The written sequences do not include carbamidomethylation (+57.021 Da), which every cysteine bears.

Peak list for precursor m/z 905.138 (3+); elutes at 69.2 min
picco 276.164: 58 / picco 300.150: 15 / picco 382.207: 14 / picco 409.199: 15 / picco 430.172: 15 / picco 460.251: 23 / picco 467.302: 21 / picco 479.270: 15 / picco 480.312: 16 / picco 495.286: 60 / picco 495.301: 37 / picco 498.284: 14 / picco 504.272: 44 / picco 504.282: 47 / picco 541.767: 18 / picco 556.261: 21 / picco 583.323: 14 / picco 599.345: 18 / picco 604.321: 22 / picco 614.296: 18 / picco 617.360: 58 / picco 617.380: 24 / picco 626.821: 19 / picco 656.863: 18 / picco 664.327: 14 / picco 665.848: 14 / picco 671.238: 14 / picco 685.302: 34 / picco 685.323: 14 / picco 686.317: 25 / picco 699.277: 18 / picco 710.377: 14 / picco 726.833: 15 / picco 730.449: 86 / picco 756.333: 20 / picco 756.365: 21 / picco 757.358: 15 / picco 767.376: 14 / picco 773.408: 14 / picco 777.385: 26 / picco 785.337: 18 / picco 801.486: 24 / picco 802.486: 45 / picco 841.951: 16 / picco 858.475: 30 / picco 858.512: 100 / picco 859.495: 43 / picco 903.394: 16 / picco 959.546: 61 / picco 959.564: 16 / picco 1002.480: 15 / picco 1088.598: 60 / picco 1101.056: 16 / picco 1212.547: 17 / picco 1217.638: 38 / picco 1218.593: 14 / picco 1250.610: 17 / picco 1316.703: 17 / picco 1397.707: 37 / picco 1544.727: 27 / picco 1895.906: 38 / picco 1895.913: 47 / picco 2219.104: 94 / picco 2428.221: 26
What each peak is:
m/z 276.164: y2 +TR
m/z 504.282: y4 +LD
m/z 617.360: y5 +I
m/z 730.449: y6 +L
m/z 801.486: y7 +A
m/z 858.512: y8 +G
m/z 959.546: y9 +T
m/z 1088.598: y10 +E
m/z 1217.638: y11 +E
m/z 1316.703: y12 +V
m/z 2219.104: y20
m/z 382.207: b4
m/z 495.286: b5 +I
m/z 1250.610: b12
m/z 1397.707: b13 +F
m/z 599.345: y5-H2O
m/z 1101.056: y20-H2O²⁺
m/z 1895.906: b18-NH3
m/z 556.261: internal PSEEL
m/z 685.302: internal PSEELE
Ranking:
#1 GLNPIPSEELEAFVEETGALILDTR	99%
Modifications: none
Theoretical neutral mass: 2712.3858 Da
Matched intensity: 49%
Bonds covered: 13 of 24
Measured neutral mass: 2712.392 Da
Order not shown by the fragments: G1-P4, P6-A12, L22-D23, T24-R25

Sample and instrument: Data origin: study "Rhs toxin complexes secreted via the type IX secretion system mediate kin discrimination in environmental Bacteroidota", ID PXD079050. Sample origin: Chryseobacterium nematophagum. Sample conditions: material: culture supernatant (secreted proteins); genotype: wild type; time: overnight culture; extract: TCA precipitation. Peptides were generated by digestion with trypsin. Instrument of acquisition: timsTOF HT.